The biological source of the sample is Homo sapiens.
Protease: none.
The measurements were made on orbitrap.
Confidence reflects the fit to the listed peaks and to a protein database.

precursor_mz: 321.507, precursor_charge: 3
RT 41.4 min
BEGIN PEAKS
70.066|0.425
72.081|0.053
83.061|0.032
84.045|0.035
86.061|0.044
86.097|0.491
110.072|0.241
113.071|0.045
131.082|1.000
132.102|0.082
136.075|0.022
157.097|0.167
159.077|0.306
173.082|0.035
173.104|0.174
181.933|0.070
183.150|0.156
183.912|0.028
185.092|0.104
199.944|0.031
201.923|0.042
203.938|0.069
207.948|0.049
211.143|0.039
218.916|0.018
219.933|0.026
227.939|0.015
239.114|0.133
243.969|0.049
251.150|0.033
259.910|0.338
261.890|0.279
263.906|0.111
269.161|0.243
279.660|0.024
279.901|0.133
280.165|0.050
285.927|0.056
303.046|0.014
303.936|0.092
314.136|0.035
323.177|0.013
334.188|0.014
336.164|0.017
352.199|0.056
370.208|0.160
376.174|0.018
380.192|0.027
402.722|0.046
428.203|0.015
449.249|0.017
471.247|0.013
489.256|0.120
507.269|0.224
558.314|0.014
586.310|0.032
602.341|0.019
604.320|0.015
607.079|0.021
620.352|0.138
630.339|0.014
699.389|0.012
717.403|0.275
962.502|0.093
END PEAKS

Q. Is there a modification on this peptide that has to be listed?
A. None.

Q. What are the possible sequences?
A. SASPLHTHL 99%

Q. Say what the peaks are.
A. a(2) 131.082; imm L/I 86.097; imm P 70.066; b(2) 159.077; y(6) 717.403; y(2) 269.161; imm H 110.072; y(4) 507.269; internal SP-CO 157.097; y(3) 370.208; internal PL-CO 183.150; y(5) 620.352; internal HT 239.114; y(4)-H2O 489.256; internal SP 185.092; p 962.502; y(1) 132.102; y(3)-H2O 352.199; y(7) 2+ 402.722; internal PL 211.143; y(2)-H2O 251.150; internal PLHTH 586.310; y(5)-H2O 602.341; internal HTH 376.174; internal PLHT 449.249; y(6)-H2O 699.389